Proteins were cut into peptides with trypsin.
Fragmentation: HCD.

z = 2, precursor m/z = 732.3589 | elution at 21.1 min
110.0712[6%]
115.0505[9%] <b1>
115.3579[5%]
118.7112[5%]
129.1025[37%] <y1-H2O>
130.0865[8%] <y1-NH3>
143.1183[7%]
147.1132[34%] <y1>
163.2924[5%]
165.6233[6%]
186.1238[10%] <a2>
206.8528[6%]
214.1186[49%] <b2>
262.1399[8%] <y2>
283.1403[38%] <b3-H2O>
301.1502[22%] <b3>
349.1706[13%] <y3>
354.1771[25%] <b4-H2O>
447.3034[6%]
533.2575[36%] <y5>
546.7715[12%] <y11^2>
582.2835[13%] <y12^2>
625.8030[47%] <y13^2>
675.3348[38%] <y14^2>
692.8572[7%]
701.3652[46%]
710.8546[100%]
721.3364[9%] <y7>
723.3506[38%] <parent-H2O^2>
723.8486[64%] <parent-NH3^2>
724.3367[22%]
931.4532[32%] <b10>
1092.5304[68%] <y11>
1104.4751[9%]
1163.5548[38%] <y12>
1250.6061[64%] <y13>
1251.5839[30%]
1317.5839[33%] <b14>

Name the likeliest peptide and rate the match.
(carb)-AVSAGSARTSPSSDK, 99%

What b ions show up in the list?
b1, b2, b3, b10 and b14.

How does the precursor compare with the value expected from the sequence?
Computed m/z 732.3579, giving +1.4 ppm error.

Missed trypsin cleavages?
Yes, 1; the enzyme did not cut after R8.